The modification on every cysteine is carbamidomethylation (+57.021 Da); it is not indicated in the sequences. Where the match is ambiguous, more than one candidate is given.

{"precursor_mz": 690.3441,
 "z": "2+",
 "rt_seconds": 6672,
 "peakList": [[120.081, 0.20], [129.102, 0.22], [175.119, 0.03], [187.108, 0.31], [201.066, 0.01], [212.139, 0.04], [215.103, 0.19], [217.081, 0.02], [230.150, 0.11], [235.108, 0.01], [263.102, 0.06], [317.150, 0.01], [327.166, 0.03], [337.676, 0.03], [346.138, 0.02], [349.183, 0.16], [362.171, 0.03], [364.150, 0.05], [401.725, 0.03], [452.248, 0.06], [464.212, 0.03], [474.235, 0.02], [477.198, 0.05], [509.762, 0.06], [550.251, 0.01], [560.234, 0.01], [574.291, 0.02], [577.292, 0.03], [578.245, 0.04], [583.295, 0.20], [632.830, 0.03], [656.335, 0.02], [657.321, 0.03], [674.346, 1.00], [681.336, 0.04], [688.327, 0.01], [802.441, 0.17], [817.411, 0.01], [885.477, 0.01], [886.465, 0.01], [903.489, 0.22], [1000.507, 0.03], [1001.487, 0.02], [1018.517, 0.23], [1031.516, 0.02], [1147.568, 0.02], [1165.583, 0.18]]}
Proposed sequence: DVFDTKPLDSSR
P(correct): 0.99
Next best: -
PTMs: none
Error: +0.6 ppm
Intensity explained: 92%
Backbone bonds with an ion: 10 of 11
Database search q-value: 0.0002
Species: Saccharomyces cerevisiae
Neutral mass: 1378.674 Da
Order taken from the database: none
Annotated peaks:
Imm-F	120.081
y1	175.119
a2	187.108
internal TK-H2O	212.139
b2	215.103
internal DT	217.081
internal TK	230.150
internal FD-CO	235.108
internal FD	263.102
y6 2+	337.676
internal FDT-H2O	346.138
y3	349.183
b3	362.171
internal FDT	364.150
y7 2+	401.725
y8 2+	452.248
y4	464.212
b4	477.198
y9 2+	509.762
a5	550.251
b5-H2O	560.234
y10-H2O 2+	574.291
y5	577.292
b5	578.245
y10 2+	583.295
y11 2+	632.830
y6-H2O	656.335
y6-NH3	657.321
y6	674.346
parent-H2O 2+	681.336
b6-H2O	688.327
y7	802.441
y8-H2O	885.477
y8-NH3	886.465
y8	903.489
y9-H2O	1000.507
y9-NH3	1001.487
y9	1018.517
y10-H2O	1147.568
y10	1165.583

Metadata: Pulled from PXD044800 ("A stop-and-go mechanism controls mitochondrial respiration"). The sample analysed here came from Saccharomyces cerevisiae. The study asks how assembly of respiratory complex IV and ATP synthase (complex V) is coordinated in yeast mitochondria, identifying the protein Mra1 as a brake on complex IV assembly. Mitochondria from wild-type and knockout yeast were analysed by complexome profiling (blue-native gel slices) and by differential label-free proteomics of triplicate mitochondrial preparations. Protein cleavage by trypsin. These spectra were measured on Orbitrap Exploris 480.